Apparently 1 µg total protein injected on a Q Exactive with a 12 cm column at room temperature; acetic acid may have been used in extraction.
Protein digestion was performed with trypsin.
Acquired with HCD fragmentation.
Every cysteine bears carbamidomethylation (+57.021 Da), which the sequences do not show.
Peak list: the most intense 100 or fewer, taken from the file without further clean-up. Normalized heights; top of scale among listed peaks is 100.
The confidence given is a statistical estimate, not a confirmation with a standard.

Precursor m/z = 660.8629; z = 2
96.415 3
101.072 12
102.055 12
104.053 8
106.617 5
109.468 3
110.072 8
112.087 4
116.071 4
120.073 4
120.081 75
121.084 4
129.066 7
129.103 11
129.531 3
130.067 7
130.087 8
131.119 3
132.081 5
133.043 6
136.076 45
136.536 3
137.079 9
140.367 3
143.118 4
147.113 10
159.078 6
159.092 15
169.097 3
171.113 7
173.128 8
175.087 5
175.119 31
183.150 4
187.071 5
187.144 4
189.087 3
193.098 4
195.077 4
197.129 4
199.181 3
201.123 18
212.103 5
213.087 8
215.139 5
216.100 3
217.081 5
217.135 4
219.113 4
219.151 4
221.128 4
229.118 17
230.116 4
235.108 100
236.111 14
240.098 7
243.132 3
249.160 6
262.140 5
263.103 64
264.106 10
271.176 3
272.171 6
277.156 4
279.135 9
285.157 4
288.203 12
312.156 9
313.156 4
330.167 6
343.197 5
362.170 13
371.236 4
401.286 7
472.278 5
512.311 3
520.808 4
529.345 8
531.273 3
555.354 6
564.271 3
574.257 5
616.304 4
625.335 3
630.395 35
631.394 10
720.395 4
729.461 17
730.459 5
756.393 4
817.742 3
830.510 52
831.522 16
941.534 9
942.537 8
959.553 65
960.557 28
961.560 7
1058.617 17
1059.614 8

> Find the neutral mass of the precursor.
The neutral mass is 1319.711 Da, from (m/z − 1.00728) × 2.

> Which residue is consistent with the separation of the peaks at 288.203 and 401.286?
The two peaks differ by 113.083; this matches leucine or isoleucine (L/I), residue mass 113.084.

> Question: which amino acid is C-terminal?
R, arginine.

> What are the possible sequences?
{"DFVETVTQLIR": "99%"}

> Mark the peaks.
175.119,y1
288.203,y2
401.286,y3
529.345,y4
630.395,y5
729.461,y6
830.510,y7
959.553,y8
1058.617,y9
263.103,b2
362.170,b3
271.176,y2-NH3
941.534,y8-H2O
520.808,y9-H2O²⁺
574.257,b5-H2O
235.108,a2
173.128,int(TV-CO)
201.123,int(TV)
212.103,int(TQ-H2O)
229.118,int(VE)
230.116,int(TQ)
312.156,int(VET-H2O)
330.167,int(VET)
343.197,int(TQL)
101.072,imm. Q
102.055,imm. E
112.087,imm. R-NH3
120.081,imm. F
121.084,imm. F 13C
236.111,a2 13C
264.106,b2 13C
313.156,int(VET-H2O) 13C
631.394,y5 13C
730.459,y6 13C
942.537,y8-H2O 13C
960.557,y8 13C
961.560,y8 13C2
1059.614,y9 13C